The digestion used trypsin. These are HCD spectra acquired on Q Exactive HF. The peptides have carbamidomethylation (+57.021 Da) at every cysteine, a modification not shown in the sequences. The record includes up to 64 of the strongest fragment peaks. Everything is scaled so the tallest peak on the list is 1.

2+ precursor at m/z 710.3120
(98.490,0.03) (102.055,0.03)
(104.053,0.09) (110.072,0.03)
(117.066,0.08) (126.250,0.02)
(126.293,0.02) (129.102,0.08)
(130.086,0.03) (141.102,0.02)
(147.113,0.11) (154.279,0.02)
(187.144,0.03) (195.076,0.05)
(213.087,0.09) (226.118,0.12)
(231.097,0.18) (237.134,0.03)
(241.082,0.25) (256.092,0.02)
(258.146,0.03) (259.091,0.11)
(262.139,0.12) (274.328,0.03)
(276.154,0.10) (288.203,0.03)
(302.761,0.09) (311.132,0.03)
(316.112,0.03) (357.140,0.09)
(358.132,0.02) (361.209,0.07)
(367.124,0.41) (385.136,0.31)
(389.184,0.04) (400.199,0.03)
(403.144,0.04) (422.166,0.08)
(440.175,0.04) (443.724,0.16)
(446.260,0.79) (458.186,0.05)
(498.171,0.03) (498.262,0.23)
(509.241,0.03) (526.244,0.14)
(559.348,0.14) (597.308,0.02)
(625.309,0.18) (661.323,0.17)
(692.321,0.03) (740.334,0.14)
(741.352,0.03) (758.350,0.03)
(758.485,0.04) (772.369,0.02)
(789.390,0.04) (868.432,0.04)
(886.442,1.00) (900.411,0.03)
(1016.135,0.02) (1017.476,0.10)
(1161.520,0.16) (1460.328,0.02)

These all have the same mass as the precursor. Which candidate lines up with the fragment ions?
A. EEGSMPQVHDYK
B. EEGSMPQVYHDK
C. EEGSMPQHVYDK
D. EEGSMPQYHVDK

Candidate D: EEGSMPQYHVDK.

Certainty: 99%
Explained peaks:
* 102.055 = a1
* 104.053 = imm M
* 110.072 = imm H
* 129.102 = y1-H2O
* 130.086 = y1-NH3
* 147.113 = y1
* 226.118 = int. PQ
* 231.097 = a2
* 237.134 = int. HV
* 241.082 = b2-H2O
* 259.091 = b2
* 262.139 = y2
* 316.112 = b3
* 361.209 = y3
* 385.136 = b4-H2O
* 389.184 = int. PQY
* 400.199 = int. YHV
* 403.144 = b4
* 443.724 = y7²⁺
* 498.262 = y4
* 509.241 = y8²⁺
* 625.309 = int. PQYHV
* 661.323 = y5
* 740.334 = int. PQYHVD
* 772.369 = y6-NH3
* 789.390 = y6
* 868.432 = y7-H2O
* 886.442 = y7
* 1017.476 = y8
* 1161.520 = y10